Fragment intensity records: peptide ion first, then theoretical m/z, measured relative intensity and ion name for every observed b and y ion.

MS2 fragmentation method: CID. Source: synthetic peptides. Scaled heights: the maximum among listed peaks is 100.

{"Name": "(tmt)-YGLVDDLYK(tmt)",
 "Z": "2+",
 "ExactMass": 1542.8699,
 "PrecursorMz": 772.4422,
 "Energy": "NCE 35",
 "data": [[652.423,100,"y3"],[892.461,87,"b6"],[563.339,30,"b3"],[882.477,26,"y5"],[662.407,24,"b4"],[1151.651,24,"y8"],[376.276,23,"y1"],[981.545,22,"y6"],[539.339,19,"y2"],[450.255,18,"b2"],[777.434,15,"b5"],[393.234,12,"b1"],[1005.545,12,"b7"],[1168.609,11,"b8"],[1094.630,5,"y7"],[767.450,4,"y4"]]}

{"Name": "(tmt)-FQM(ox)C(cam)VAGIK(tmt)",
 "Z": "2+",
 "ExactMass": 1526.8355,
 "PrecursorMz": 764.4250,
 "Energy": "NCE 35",
 "data": [[376.276,100,"y1"],[1152.574,69,"b8"],[546.381,65,"y3"],[617.418,54,"y4"],[377.239,51,"b1"],[505.297,36,"b2"],[982.469,36,"b6"],[911.432,25,"b5"],[876.517,23,"y6"],[1151.611,21,"y8"],[1023.553,18,"y7"],[1039.490,18,"b7"],[716.487,17,"y5"],[489.360,15,"y2"],[652.333,12,"b3"],[812.363,10,"b4"]]}

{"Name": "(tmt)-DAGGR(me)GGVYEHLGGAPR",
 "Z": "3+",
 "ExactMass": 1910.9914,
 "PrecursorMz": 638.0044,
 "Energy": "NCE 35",
 "data": [[784.408,100,"y16^2"],[814.437,47,"b7"],[707.395,43,"y7"],[785.402,41,"b14^2"],[671.839,36,"b11^2"],[457.252,35,"y5"],[603.309,30,"b10^2"],[606.810,30,"y12^2"],[820.921,28,"b15^2"],[345.197,21,"b1"],[570.336,20,"y6"],[869.447,14,"b16^2"],[728.381,12,"b12^2"],[756.891,12,"b13^2"],[538.788,10,"b9^2"],[530.277,8,"b4"],[748.889,8,"y15^2"],[757.415,8,"b6"],[578.299,7,"y11^2"],[350.701,6,"b5^2"],[836.437,6,"y8"],[400.230,5,"y4"],[473.256,5,"b3"],[691.868,5,"y13^2"],[1212.612,5,"y12"],[272.172,4,"y2"],[354.201,4,"y7^2"],[500.254,4,"y9^2"],[700.394,4,"b5"],[720.379,4,"y14^2"],[999.501,4,"y9"],[379.211,3,"b6^2"],[416.234,3,"b2"],[418.722,3,"y8^2"],[457.256,3,"b8^2"],[1205.611,3,"b10"],[175.119,2,"y1"],[343.209,2,"y3"],[549.788,2,"y10^2"],[913.505,2,"b8"],[1076.569,2,"b9"],[1155.591,2,"y11"],[285.672,1,"y6^2"]]}

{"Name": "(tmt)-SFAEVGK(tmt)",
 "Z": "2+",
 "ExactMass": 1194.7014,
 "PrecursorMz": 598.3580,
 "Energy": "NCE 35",
 "data": [[664.350,100,"b4"],[433.297,91,"y2"],[532.366,87,"y3"],[763.419,53,"b5"],[732.445,51,"y5"],[879.514,49,"y6"],[464.271,43,"b2"],[535.308,41,"b3"],[661.408,38,"y4"],[376.276,35,"y1"],[317.202,34,"b1"],[820.440,21,"b6"],[331.208,2,"y4^2"],[366.726,2,"y5^2"],[440.260,1,"y6^2"]]}

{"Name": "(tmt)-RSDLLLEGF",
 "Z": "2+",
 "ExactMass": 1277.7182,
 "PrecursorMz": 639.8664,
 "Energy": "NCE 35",
 "data": [[528.816,100,"b7^2"],[557.327,45,"b8^2"],[588.330,24,"b3"],[464.295,20,"b6^2"],[407.753,17,"b5^2"],[814.498,15,"b5"],[927.582,14,"b6"],[465.234,13,"y4"],[1056.625,7,"b7"],[691.403,6,"y6"],[351.211,5,"b4^2"],[352.150,4,"y3"],[701.414,4,"b4"],[1113.646,4,"b8"],[223.108,3,"y2"],[386.271,2,"b1"],[473.303,2,"b2"],[578.318,2,"y5"]]}

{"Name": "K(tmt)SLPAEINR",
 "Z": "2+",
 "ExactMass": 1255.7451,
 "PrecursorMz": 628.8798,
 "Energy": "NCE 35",
 "data": [[855.514,100,"b6"],[402.246,59,"y3"],[558.381,57,"b3"],[1082.641,48,"b8"],[699.378,38,"y6"],[968.598,26,"b7"],[445.297,22,"b2"],[726.471,19,"b5"],[812.462,14,"y7"],[428.260,13,"b6^2"],[328.221,10,"b4^2"],[531.289,8,"y4"],[602.326,8,"y5"],[541.824,7,"b8^2"],[899.495,6,"y8"],[289.162,5,"y2"],[484.803,5,"b7^2"],[350.193,4,"y6^2"],[363.739,4,"b5^2"],[655.434,3,"b4"],[450.251,1,"y8^2"]]}

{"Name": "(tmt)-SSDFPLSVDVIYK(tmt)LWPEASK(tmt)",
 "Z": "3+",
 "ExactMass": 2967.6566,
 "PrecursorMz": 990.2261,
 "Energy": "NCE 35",
 "data": [[760.440,100,"y5"],[1105.119,74,"b15^2"],[1012.079,73,"b14^2"],[955.537,62,"b13^2"],[1225.709,61,"y17^2"],[519.261,56,"b3"],[946.520,52,"y6"],[896.542,42,"y11^2"],[1152.174,24,"y16^2"],[1177.594,24,"b9"],[666.330,19,"b4"],[1059.604,19,"y7"],[790.466,16,"y9^2"],[534.345,15,"y3"],[708.934,8,"y8^2"],[876.466,8,"b6"],[1389.746,8,"b11"],[463.308,7,"y2"],[847.008,7,"y10^2"],[1047.106,7,"y14^2"],[1153.646,7,"b16^2"],[1276.662,7,"b10"],[376.276,6,"y1"],[663.387,5,"y4"],[954.056,5,"y12^2"],[963.498,5,"b7"],[1416.861,5,"y8"],[1579.925,5,"y9"],[1062.567,4,"b8"],[1103.648,4,"y15^2"],[1218.167,4,"b17^2"],[1253.685,4,"b18^2"],[1326.738,4,"y19^2"],[1552.810,4,"b12"],[1003.590,3,"y13^2"],[1283.222,3,"y18^2"],[1693.009,3,"y10"],[317.202,2,"b1"],[404.234,2,"b2"],[763.382,2,"b5"],[1297.201,2,"b19^2"]]}

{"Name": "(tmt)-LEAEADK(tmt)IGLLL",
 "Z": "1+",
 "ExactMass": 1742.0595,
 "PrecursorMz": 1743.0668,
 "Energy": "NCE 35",
 "data": [[1611.972,100,"b11"],[1498.888,77,"b10"],[1328.783,72,"b8"],[1215.698,59,"b7"],[885.633,34,"y6"],[1385.804,34,"b9"],[858.441,27,"b6"],[1271.777,11,"y10"],[1071.698,9,"y8"],[1400.820,6,"y11"],[672.377,5,"b4"],[1000.660,4,"y7"],[743.414,3,"b5"],[1200.740,3,"y9"],[543.334,1,"b3"]]}

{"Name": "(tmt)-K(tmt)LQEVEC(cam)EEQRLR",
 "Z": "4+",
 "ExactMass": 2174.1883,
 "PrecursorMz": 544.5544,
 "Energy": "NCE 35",
 "data": [[673.381,100,"b7^2"],[674.320,49,"y10^2"],[593.366,37,"b6^2"],[737.902,32,"b8^2"],[667.700,30,"b12^3"],[528.845,29,"b5^2"],[286.685,21,"y4^2"],[802.424,21,"b9^2"],[495.743,19,"y7^2"],[479.310,18,"b4^2"],[351.206,13,"y5^2"],[630.005,11,"b11^3"],[414.789,10,"b3^2"],[609.798,10,"y9^2"],[794.891,8,"y12^2"],[175.119,7,"y1"],[288.203,7,"y2"],[294.218,6,"b1^2"],[415.728,6,"y6^2"],[277.487,3,"y6^3"],[444.304,3,"y3"],[866.453,3,"b10^2"],[560.264,2,"y8^2"],[572.363,2,"y4"],[587.428,2,"b1"],[700.512,2,"b2"],[701.405,2,"y5"],[449.882,1,"y10^3"]]}

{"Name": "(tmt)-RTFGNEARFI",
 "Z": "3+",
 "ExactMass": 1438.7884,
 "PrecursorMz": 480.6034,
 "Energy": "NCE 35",
 "data": [[503.269,100,"b7^2"],[467.751,74,"b6^2"],[506.309,71,"y4"],[435.271,59,"y3"],[403.711,26,"y7^2"],[635.351,22,"y5"],[634.387,17,"b3"],[193.639,10,"b1^2"],[806.416,10,"y7"],[244.163,9,"b2^2"],[386.271,9,"b1"],[749.394,7,"y6"],[1005.531,7,"b7"],[346.208,6,"b4^2"],[805.452,5,"b5"],[953.484,5,"y8"],[318.179,3,"y5^2"],[375.201,3,"y6^2"],[691.409,3,"b4"],[1054.532,3,"y9"],[218.139,2,"y3^2"],[934.494,2,"b6"],[253.658,1,"y4^2"],[654.854,1,"b9^2"]]}

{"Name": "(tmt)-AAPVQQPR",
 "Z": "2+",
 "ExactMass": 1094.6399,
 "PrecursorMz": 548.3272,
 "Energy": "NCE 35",
 "data": [[724.410,100,"y6"],[372.244,68,"b2"],[824.483,50,"b6"],[301.207,49,"b1"],[795.447,47,"y7"],[696.424,37,"b5"],[568.366,32,"b4"],[528.289,18,"y4"],[272.172,13,"y2"],[469.297,12,"b3"],[175.119,11,"y1"],[921.536,8,"b7"],[362.709,5,"y6^2"],[398.227,4,"y7^2"],[400.230,4,"y3"],[627.357,4,"y5"],[264.648,2,"y4^2"]]}

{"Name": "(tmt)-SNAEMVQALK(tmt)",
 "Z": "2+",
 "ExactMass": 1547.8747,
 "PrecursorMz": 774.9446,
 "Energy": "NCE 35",
 "data": [[376.276,100,"y1"],[560.397,91,"y3"],[688.456,77,"y4"],[631.325,70,"b4"],[861.434,70,"b6"],[989.492,65,"b7"],[762.365,63,"b5"],[918.564,63,"y6"],[1173.614,60,"b9"],[1060.529,56,"b8"],[489.360,49,"y2"],[787.524,40,"y5"],[1047.607,33,"y7"],[502.282,28,"b3"],[1118.644,28,"y8"],[431.245,23,"b2"],[1232.687,21,"y9"],[317.202,9,"b1"],[394.266,9,"y5^2"],[559.826,7,"y8^2"],[616.847,5,"y9^2"]]}

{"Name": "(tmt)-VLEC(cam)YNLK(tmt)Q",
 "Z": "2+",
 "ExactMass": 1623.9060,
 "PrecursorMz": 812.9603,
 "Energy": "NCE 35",
 "data": [[739.926,100,"b8^2"],[731.396,77,"b4"],[1296.682,29,"y8"],[1054.555,25,"y6"],[571.365,21,"b3"],[1121.586,18,"b7"],[1183.598,18,"y7"],[894.459,17,"b5"],[329.239,16,"b1"],[504.334,13,"y2"],[1008.502,13,"b6"],[442.323,11,"b2"],[617.418,11,"y3"],[648.845,4,"y8^2"],[527.781,3,"y6^2"],[592.303,1,"y7^2"],[1478.844,1,"b8"]]}

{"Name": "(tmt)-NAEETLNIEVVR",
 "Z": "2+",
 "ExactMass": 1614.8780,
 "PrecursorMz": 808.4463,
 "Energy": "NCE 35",
 "data": [[673.335,100,"b4"],[1001.510,100,"b7"],[943.557,93,"y8"],[1072.600,90,"y9"],[544.293,80,"b3"],[1243.637,75,"b9"],[774.383,72,"b5"],[1272.679,72,"y11"],[1201.642,60,"y10"],[887.467,57,"b6"],[344.213,54,"b1"],[1114.594,48,"b8"],[729.425,41,"y6"],[1441.774,40,"b11"],[373.256,39,"y3"],[415.250,34,"b2"],[1342.705,34,"b10"],[842.509,31,"y7"],[615.382,20,"y5"],[502.298,14,"y4"],[472.282,5,"y8^2"],[274.187,4,"y2"],[421.758,3,"y7^2"],[536.803,2,"y9^2"],[636.843,2,"y11^2"]]}